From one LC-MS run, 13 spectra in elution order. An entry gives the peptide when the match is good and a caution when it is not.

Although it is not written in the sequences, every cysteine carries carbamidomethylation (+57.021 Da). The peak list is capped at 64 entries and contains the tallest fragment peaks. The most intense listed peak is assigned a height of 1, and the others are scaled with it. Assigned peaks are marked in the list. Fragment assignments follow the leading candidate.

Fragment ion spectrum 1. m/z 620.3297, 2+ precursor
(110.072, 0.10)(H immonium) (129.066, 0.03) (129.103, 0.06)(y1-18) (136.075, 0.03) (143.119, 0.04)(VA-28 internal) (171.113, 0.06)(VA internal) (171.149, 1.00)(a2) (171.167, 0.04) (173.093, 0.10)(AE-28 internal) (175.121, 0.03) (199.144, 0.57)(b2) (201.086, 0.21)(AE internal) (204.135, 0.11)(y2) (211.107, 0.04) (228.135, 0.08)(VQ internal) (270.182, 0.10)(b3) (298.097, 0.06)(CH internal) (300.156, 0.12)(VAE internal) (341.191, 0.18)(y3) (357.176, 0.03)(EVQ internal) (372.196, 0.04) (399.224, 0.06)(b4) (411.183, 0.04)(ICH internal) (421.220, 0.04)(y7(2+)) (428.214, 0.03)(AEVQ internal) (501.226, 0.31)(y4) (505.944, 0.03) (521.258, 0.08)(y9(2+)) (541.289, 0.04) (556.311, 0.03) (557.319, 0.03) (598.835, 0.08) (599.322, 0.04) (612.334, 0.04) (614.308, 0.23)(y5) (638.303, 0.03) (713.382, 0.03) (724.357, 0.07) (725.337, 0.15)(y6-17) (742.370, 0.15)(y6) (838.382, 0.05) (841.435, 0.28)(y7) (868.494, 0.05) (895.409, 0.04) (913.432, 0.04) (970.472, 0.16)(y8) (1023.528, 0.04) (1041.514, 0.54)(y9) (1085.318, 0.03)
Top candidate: VVAEVQICHGK
Confidence in the match: high, 99%
Monoisotopic mass: 1238.6441 Da
Residues whose order the peaks leave open: G10-K11

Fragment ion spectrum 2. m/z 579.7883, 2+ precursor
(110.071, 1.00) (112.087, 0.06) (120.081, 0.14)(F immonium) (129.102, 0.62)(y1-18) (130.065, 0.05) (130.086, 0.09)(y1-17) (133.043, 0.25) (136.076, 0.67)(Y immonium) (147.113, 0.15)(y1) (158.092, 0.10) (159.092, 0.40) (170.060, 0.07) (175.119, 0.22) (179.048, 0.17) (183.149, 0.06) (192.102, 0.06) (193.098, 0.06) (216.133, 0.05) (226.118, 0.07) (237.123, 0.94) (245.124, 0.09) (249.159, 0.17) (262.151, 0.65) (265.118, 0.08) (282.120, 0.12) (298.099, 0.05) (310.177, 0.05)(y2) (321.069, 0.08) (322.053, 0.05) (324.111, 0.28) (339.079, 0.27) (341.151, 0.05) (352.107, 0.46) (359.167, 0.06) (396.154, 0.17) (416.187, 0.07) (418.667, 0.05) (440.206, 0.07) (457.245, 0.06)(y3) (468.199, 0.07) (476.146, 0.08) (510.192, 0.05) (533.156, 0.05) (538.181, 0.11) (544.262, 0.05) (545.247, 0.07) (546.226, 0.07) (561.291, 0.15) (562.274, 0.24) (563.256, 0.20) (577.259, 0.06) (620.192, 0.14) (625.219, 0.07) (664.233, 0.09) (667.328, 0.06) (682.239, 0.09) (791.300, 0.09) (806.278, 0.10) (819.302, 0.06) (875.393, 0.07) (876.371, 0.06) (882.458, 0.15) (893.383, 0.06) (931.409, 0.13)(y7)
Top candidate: KVTEEDFYK
Confidence in the match: fairly high, 90%
Monoisotopic mass: 1157.5605 Da
Residues whose order the peaks leave open: K1-V2, T3-D6

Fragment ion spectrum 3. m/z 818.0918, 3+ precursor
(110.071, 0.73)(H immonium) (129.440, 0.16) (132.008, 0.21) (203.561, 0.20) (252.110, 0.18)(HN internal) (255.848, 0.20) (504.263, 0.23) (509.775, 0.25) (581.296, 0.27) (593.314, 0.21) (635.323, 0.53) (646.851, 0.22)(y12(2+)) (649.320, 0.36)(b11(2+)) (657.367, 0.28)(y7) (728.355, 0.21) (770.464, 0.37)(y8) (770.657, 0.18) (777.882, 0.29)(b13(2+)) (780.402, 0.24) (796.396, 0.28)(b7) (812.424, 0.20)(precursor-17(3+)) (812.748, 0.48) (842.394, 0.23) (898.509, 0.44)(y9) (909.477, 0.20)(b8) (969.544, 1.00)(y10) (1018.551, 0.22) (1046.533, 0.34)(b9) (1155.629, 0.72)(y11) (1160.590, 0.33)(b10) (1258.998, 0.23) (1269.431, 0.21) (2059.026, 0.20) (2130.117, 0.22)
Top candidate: DGRPEIQLHNHWAQLTVGAGPR
Confidence in the match: fairly high, 90%
Monoisotopic mass: 2451.2520 Da
Residues whose order the peaks leave open: D1-Q7, T16-R22

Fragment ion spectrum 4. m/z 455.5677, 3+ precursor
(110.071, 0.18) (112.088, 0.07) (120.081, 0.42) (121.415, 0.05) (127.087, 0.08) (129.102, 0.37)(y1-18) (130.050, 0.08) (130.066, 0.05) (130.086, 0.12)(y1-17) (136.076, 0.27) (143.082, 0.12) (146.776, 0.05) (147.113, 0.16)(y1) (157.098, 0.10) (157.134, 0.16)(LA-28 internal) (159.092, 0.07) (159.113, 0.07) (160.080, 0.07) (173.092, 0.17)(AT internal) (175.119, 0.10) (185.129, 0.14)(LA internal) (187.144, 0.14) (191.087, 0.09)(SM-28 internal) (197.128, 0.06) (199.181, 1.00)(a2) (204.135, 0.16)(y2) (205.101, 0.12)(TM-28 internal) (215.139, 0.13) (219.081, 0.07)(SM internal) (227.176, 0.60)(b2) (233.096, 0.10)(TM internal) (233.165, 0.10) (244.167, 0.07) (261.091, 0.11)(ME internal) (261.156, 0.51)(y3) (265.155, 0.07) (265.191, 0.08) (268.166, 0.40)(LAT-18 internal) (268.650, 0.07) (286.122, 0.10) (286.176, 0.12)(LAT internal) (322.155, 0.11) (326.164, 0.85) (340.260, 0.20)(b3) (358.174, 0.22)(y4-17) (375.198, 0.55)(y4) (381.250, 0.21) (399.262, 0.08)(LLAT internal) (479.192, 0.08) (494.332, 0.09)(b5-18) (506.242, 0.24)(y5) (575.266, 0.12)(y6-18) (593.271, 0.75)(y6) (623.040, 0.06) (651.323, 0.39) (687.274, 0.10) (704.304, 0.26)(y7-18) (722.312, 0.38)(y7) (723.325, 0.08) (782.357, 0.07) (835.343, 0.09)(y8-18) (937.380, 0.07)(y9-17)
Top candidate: LLLATMESMNGGK
Confidence in the match: high, 99%
Monoisotopic mass: 1363.6840 Da
Residues whose order the peaks leave open: A4-M6

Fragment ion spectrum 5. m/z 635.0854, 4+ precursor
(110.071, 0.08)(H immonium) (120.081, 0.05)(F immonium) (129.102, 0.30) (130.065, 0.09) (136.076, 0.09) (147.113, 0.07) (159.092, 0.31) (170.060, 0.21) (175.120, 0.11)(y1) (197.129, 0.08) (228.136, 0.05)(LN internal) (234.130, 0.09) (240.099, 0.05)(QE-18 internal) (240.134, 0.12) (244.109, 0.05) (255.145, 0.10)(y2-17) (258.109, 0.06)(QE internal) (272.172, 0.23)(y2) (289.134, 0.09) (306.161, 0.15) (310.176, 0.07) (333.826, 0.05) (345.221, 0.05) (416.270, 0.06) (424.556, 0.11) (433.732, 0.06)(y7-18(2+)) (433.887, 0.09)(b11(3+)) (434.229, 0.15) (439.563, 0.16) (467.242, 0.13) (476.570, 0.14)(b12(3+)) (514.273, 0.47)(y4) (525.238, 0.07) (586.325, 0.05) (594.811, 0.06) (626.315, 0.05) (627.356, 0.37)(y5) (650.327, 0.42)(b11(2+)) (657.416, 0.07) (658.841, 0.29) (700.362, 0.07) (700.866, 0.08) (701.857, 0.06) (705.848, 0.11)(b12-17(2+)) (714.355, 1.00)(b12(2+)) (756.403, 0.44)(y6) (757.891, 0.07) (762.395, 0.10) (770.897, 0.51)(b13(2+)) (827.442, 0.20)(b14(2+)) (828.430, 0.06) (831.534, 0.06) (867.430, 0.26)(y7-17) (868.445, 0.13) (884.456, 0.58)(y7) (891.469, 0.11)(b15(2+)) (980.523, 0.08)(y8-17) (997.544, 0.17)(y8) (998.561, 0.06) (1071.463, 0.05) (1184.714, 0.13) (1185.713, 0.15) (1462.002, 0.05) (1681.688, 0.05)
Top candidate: SSEKELHRGFQQLLQELNQPR
Confidence in the match: fairly high, 90%
Monoisotopic mass: 2536.3146 Da
Residues whose order the peaks leave open: S1-Q11, N18-Q19

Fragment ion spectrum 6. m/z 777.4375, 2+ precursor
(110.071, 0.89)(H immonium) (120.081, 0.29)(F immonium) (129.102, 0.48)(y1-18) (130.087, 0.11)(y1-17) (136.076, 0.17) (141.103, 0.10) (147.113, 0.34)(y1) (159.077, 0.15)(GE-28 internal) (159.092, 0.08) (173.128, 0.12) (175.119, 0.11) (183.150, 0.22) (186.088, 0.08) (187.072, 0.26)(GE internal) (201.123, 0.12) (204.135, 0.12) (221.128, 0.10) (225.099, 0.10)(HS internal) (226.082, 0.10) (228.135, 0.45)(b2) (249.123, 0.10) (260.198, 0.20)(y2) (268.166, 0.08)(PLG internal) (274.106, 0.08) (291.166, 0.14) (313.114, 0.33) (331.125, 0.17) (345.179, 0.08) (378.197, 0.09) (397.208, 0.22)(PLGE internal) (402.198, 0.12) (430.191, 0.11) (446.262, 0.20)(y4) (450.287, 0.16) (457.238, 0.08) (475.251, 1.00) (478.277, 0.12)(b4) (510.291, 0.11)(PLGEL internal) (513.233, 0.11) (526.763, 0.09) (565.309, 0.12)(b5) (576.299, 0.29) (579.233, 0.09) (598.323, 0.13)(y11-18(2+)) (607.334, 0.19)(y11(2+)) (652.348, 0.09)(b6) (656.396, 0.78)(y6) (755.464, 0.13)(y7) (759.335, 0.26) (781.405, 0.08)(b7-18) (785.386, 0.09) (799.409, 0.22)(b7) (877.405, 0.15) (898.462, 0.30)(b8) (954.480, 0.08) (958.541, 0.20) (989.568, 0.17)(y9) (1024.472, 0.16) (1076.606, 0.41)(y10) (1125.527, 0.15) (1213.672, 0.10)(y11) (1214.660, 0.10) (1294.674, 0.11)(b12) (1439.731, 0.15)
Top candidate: INLHSSFVPLGELK
Confidence in the match: high, 99%
Monoisotopic mass: 1552.8613 Da
Residues whose order the peaks leave open: I1-N2, P9-L10, G11-E12

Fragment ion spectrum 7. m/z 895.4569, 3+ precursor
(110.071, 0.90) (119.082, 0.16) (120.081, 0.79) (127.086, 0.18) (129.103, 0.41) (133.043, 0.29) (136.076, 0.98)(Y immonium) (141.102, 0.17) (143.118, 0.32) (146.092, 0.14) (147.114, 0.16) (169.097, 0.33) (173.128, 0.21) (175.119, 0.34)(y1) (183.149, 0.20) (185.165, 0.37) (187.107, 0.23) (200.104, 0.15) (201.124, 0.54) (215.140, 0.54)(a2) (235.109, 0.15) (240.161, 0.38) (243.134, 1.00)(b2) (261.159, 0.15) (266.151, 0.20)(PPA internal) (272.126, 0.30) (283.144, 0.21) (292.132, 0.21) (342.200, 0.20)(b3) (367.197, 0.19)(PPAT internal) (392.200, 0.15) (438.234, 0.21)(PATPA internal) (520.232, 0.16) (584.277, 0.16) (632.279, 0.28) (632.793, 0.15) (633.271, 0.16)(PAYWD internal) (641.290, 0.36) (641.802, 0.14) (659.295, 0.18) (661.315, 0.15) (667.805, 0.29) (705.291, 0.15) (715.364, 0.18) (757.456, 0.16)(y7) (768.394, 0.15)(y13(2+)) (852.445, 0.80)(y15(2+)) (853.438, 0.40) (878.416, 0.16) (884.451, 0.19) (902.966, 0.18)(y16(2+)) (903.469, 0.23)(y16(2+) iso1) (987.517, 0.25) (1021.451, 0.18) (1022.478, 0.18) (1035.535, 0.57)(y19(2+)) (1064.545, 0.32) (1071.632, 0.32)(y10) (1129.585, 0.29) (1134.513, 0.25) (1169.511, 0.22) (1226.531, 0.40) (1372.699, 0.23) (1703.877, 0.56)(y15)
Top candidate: LEVTDGPPATPAYWDGEKEVLAVAR
Confidence in the match: fairly high, 90%
Monoisotopic mass: 2683.3493 Da
Residues whose order the peaks leave open: L1-E2, T4-G6, P7-A9, P11-A12, Y13-D15, G16-K18, E19-A24

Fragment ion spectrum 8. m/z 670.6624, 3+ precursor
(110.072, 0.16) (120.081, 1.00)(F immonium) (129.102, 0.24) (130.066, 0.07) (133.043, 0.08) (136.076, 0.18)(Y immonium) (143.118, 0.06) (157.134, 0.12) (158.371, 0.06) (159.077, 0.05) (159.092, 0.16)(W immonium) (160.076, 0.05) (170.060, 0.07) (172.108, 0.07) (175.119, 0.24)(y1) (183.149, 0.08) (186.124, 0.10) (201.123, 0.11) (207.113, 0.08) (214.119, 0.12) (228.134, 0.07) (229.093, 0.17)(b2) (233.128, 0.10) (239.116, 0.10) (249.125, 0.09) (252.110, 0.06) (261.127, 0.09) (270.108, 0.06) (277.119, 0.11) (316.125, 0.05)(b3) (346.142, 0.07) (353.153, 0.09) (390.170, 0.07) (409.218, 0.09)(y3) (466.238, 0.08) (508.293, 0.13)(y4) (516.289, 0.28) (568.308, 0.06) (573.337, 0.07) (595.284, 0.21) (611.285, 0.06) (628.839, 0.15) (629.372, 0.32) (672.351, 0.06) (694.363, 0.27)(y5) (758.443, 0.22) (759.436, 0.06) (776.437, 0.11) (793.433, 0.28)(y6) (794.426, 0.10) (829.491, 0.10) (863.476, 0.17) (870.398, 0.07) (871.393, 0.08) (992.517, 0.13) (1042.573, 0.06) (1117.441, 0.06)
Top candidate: NNSPYEIENGVVWVSFR
Confidence in the match: fairly high, 90%
Monoisotopic mass: 2008.9643 Da
Residues whose order the peaks leave open: P4-V11, S15-F16

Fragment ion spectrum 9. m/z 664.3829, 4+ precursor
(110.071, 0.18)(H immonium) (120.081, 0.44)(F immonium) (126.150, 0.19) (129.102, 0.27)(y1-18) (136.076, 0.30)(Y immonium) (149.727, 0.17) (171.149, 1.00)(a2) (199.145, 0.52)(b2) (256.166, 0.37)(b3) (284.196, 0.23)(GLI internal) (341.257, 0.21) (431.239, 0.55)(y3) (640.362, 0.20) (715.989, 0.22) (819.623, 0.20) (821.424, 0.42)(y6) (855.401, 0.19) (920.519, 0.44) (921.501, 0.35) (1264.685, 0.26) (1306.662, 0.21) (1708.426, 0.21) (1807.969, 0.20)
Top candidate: VVGLIQDLKPNTIMVLVNYIHFK
Confidence in the match: low, 60%

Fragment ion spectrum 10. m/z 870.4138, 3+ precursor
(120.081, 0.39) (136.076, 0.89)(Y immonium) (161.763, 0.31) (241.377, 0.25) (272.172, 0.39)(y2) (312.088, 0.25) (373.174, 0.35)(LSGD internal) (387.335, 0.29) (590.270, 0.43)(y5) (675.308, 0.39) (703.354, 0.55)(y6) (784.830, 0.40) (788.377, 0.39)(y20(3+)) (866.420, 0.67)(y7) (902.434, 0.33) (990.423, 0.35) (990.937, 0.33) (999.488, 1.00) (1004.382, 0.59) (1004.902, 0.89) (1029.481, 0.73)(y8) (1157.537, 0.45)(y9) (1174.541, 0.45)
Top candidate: M(ox)VEEYSVLSGDILQYYLACSPR
Confidence in the match: fairly high, 90%
Monoisotopic mass: 2608.2189 Da
Residues whose order the peaks leave open: M1-V2, E3-L13, A18-S20, P21-R22

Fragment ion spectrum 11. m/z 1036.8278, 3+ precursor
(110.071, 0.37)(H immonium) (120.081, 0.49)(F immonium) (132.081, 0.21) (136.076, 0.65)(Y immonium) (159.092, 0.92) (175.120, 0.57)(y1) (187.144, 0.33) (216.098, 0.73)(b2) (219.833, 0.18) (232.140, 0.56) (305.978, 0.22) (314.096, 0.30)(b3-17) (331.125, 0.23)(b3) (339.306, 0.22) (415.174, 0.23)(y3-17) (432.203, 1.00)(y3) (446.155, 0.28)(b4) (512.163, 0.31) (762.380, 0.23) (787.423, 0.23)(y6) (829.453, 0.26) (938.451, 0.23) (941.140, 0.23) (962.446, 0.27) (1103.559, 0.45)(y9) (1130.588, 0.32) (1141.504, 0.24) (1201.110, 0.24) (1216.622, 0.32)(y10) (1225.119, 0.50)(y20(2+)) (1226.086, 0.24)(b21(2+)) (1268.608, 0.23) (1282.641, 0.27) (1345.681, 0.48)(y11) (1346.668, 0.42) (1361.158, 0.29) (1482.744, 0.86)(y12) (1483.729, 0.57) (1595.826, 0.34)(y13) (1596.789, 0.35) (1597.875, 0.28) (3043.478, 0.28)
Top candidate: TNDDTIDFDYTVLLHELSTQEIIPCR
Confidence in the match: high, 99%
Monoisotopic mass: 3107.4757 Da
Residues whose order the peaks leave open: T1-N2, T5-I6, D7-L13, S18-Q20, P24-C25

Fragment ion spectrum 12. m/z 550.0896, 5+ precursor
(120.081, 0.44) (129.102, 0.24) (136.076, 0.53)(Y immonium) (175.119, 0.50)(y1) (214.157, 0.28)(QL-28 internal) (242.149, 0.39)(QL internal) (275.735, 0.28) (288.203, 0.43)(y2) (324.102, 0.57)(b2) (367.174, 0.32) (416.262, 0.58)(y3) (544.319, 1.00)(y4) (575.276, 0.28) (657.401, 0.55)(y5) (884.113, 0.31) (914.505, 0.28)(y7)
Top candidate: YCVQLSQIQAQISALEEQLQQIR
Confidence in the match: fairly high, 90%
Monoisotopic mass: 2745.4120 Da
Residues whose order the peaks leave open: Y1-C2, V3-E16, E17-Q18

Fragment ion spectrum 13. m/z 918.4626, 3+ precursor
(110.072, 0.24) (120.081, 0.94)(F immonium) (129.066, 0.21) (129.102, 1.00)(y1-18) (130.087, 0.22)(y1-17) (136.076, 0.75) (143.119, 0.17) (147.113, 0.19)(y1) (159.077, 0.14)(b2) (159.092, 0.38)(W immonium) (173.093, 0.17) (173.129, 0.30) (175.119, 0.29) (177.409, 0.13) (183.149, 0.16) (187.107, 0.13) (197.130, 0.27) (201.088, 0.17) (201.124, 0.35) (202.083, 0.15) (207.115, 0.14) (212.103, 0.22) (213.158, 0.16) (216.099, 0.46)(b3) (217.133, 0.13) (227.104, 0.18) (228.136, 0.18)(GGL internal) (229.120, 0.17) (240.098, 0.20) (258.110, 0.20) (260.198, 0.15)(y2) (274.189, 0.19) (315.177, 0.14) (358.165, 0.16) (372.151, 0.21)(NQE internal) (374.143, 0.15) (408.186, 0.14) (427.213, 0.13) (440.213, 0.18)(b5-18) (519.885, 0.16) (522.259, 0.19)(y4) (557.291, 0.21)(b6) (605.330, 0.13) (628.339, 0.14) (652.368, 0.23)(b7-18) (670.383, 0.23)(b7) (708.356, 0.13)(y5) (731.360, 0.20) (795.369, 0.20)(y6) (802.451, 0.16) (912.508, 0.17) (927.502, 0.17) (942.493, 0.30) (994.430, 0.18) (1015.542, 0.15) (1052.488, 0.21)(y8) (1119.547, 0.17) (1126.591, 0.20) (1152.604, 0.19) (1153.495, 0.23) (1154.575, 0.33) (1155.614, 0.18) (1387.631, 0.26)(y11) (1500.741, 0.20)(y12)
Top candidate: TGGLEVLLNQEVLSFTEQSWM(ox)DLK
Confidence in the match: fairly high, 90%
Monoisotopic mass: 2752.3629 Da
Residues whose order the peaks leave open: T1-G2, L4-V6, L8-V12, S14-T16, E17-Q18, M21-D22

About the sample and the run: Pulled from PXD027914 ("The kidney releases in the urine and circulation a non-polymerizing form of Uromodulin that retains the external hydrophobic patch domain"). organism=Homo sapiens. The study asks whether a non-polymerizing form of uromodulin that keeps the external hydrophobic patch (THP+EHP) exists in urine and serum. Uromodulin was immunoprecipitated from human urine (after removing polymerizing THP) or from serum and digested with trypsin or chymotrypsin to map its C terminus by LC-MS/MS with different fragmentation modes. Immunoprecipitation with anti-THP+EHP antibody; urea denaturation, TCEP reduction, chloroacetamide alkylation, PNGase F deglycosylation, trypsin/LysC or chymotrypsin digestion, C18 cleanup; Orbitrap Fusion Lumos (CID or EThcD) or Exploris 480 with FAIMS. Enzyme used for proteolysis: trypsin. Fragmentation by HCD.